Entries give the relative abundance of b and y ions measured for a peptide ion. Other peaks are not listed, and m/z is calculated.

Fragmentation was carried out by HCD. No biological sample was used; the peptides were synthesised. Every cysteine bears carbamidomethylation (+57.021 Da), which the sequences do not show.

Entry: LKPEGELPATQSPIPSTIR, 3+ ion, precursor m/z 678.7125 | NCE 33
1. Mz=175.119, i=12, ann=y1
2. Mz=242.186, i=14, ann=b2
3. Mz=287.171, i=13, ann=y5^2
4. Mz=288.203, i=1, ann=y2
5. Mz=389.251, i=1, ann=y3
6. Mz=392.240, i=2, ann=y7^2
7. Mz=435.756, i=2, ann=y8^2
8. Mz=476.283, i=2, ann=y4
9. Mz=573.336, i=95, ann=y5
10. Mz=654.346, i=8, ann=b6
11. Mz=686.420, i=7, ann=y6
12. Mz=767.430, i=20, ann=b7
13. Mz=783.472, i=100, ann=y7
14. Mz=870.504, i=42, ann=y8
15. Mz=935.520, i=14, ann=b9
16. Mz=998.563, i=8, ann=y9
17. Mz=1036.567, i=6, ann=b10
18. Mz=1099.611, i=2, ann=y10
19. Mz=1164.626, i=2, ann=b11
20. Mz=1251.658, i=6, ann=b12
21. Mz=1267.700, i=4, ann=y12

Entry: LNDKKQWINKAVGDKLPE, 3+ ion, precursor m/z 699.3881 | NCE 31
1. Mz=148.060, i=3, ann=y1
2. Mz=228.134, i=2, ann=b2
3. Mz=245.113, i=100, ann=y2
4. Mz=343.161, i=2, ann=b3
5. Mz=358.197, i=2, ann=y3
6. Mz=471.256, i=2, ann=b4
7. Mz=599.351, i=2, ann=b5
8. Mz=634.859, i=3, ann=b10^2
9. Mz=658.341, i=2, ann=y6
10. Mz=670.378, i=4, ann=b11^2
11. Mz=719.912, i=3, ann=b12^2
12. Mz=727.410, i=2, ann=b6
13. Mz=748.423, i=2, ann=b13^2
14. Mz=757.409, i=2, ann=y7
15. Mz=805.936, i=2, ann=b14^2
16. Mz=813.454, i=2, ann=y14^2
17. Mz=828.446, i=2, ann=y8
18. Mz=869.984, i=5, ann=b15^2
19. Mz=913.489, i=2, ann=b7
20. Mz=926.526, i=11, ann=b16^2
21. Mz=1026.573, i=1, ann=b8

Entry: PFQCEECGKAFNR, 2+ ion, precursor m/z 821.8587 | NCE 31
1. Mz=175.119, i=29, ann=y1
2. Mz=245.128, i=58, ann=b2
3. Mz=289.162, i=20, ann=y2
4. Mz=373.187, i=63, ann=b3
5. Mz=436.230, i=34, ann=y3
6. Mz=507.267, i=66, ann=y4
7. Mz=533.218, i=13, ann=b4
8. Mz=635.362, i=9, ann=y5
9. Mz=635.769, i=19, ann=y10^2
10. Mz=662.260, i=16, ann=b5
11. Mz=692.384, i=44, ann=y6
12. Mz=699.798, i=57, ann=y11^2
13. Mz=773.332, i=76, ann=y12^2
14. Mz=791.303, i=13, ann=b6
15. Mz=852.414, i=62, ann=y7
16. Mz=951.333, i=5, ann=b7
17. Mz=981.457, i=51, ann=y8
18. Mz=1110.500, i=53, ann=y9
19. Mz=1136.450, i=16, ann=b9
20. Mz=1207.487, i=7, ann=b10
21. Mz=1270.530, i=100, ann=y10
22. Mz=1398.589, i=39, ann=y11
23. Mz=1468.598, i=7, ann=b12
24. Mz=1545.657, i=12, ann=y12

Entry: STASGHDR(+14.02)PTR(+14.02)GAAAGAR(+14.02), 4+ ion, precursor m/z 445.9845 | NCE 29
1. Mz=189.087, i=10, ann=b2
2. Mz=189.135, i=5, ann=y1
3. Mz=375.892, i=65, ann=y11^3
4. Mz=414.234, i=7, ann=y12^3
5. Mz=459.920, i=13, ann=y13^3
6. Mz=478.275, i=4, ann=y10^2
7. Mz=478.927, i=32, ann=y14^3
8. Mz=507.938, i=79, ann=y15^3
9. Mz=531.617, i=100, ann=y16^3
10. Mz=563.334, i=14, ann=y11^2
11. Mz=565.300, i=4, ann=y17^3
12. Mz=620.847, i=6, ann=y12^2
13. Mz=656.263, i=5, ann=b7

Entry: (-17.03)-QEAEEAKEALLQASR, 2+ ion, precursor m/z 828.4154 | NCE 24
1. Mz=175.119, i=22, ann=y1
2. Mz=241.082, i=5, ann=b2
3. Mz=262.151, i=27, ann=y2
4. Mz=312.119, i=39, ann=b3
5. Mz=333.188, i=50, ann=y3
6. Mz=441.162, i=59, ann=b4
7. Mz=461.247, i=68, ann=y4
8. Mz=508.298, i=30, ann=y9^2
9. Mz=543.817, i=100, ann=y10^2
10. Mz=570.204, i=66, ann=b5
11. Mz=574.331, i=66, ann=y5
12. Mz=598.296, i=3, ann=b11^2
13. Mz=608.338, i=57, ann=y11^2
14. Mz=641.241, i=37, ann=b6
15. Mz=672.859, i=21, ann=y12^2
16. Mz=687.415, i=48, ann=y6
17. Mz=708.378, i=55, ann=y13^2
18. Mz=758.452, i=73, ann=y7
19. Mz=769.336, i=4, ann=b7
20. Mz=887.495, i=94, ann=y8
21. Mz=898.379, i=30, ann=b8
22. Mz=969.416, i=17, ann=b9
23. Mz=1015.589, i=38, ann=y9
24. Mz=1082.500, i=10, ann=b10
25. Mz=1086.627, i=30, ann=y10
26. Mz=1195.584, i=11, ann=b11
27. Mz=1323.643, i=8, ann=b12
28. Mz=1394.680, i=5, ann=b13
29. Mz=1481.712, i=3, ann=b14

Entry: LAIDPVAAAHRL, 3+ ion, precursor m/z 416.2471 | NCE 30
1. Mz=132.102, i=2, ann=y1
2. Mz=185.128, i=34, ann=b2
3. Mz=213.135, i=2, ann=y3^2
4. Mz=248.653, i=2, ann=y4^2
5. Mz=284.172, i=5, ann=y5^2
6. Mz=288.203, i=6, ann=y2
7. Mz=298.213, i=1, ann=b3
8. Mz=319.690, i=10, ann=y6^2
9. Mz=369.224, i=6, ann=y7^2
10. Mz=413.239, i=7, ann=b4
11. Mz=417.751, i=78, ann=y8^2
12. Mz=425.262, i=16, ann=y3
13. Mz=475.264, i=26, ann=y9^2
14. Mz=496.299, i=28, ann=y4
15. Mz=510.292, i=6, ann=b5
16. Mz=531.806, i=4, ann=y10^2
17. Mz=567.336, i=46, ann=y5
18. Mz=609.361, i=2, ann=b6
19. Mz=638.373, i=100, ann=y6
20. Mz=737.442, i=18, ann=y7
21. Mz=834.494, i=34, ann=y8
22. Mz=949.521, i=11, ann=y9

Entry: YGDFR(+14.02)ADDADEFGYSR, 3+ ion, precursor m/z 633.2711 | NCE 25
1. Mz=175.119, i=2, ann=y1
2. Mz=221.092, i=11, ann=b2
3. Mz=262.151, i=10, ann=y2
4. Mz=315.156, i=15, ann=y5^2
5. Mz=336.119, i=6, ann=b3
6. Mz=379.677, i=1, ann=y6^2
7. Mz=420.188, i=3, ann=b7^2
8. Mz=425.214, i=15, ann=y3
9. Mz=437.190, i=2, ann=y7^2
10. Mz=477.701, i=11, ann=b8^2
11. Mz=482.236, i=100, ann=y4
12. Mz=513.220, i=5, ann=b9^2
13. Mz=570.733, i=43, ann=b10^2
14. Mz=629.304, i=77, ann=y5
15. Mz=635.255, i=27, ann=b11^2
16. Mz=653.304, i=2, ann=b5
17. Mz=708.313, i=3, ann=y12^2
18. Mz=708.789, i=6, ann=b12^2
19. Mz=724.341, i=2, ann=b6
20. Mz=737.299, i=2, ann=b13^2
21. Mz=758.347, i=26, ann=y6
22. Mz=781.847, i=19, ann=y13^2
23. Mz=839.368, i=30, ann=b7
24. Mz=867.871, i=55, ann=y15^2
25. Mz=873.374, i=23, ann=y7
26. Mz=944.411, i=5, ann=y8
27. Mz=954.395, i=10, ann=b8
28. Mz=1025.432, i=12, ann=b9
29. Mz=1059.438, i=3, ann=y9
30. Mz=1140.459, i=16, ann=b10
31. Mz=1269.502, i=20, ann=b11

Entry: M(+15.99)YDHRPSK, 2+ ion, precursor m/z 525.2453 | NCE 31
1. Mz=147.113, i=16, ann=y1
2. Mz=311.106, i=25, ann=b2
3. Mz=312.682, i=39, ann=y5^2
4. Mz=331.198, i=42, ann=y3
5. Mz=370.196, i=9, ann=y6^2
6. Mz=426.133, i=28, ann=b3
7. Mz=451.728, i=17, ann=y7^2
8. Mz=452.193, i=6, ann=b7^2
9. Mz=487.299, i=27, ann=y4
10. Mz=624.358, i=100, ann=y5
11. Mz=719.293, i=24, ann=b5
12. Mz=739.385, i=66, ann=y6
13. Mz=902.448, i=10, ann=y7

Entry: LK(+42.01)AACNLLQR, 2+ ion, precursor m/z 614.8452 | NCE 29
1. Mz=175.119, i=6, ann=y1
2. Mz=284.197, i=40, ann=b2
3. Mz=303.178, i=6, ann=y2
4. Mz=355.234, i=17, ann=b3
5. Mz=416.262, i=7, ann=y3
6. Mz=426.271, i=11, ann=b4
7. Mz=529.346, i=3, ann=y4
8. Mz=558.303, i=15, ann=y9^2
9. Mz=643.389, i=6, ann=y5
10. Mz=803.419, i=16, ann=y6
11. Mz=813.429, i=1, ann=b7
12. Mz=874.456, i=35, ann=y7
13. Mz=945.493, i=100, ann=y8
14. Mz=1115.599, i=5, ann=y9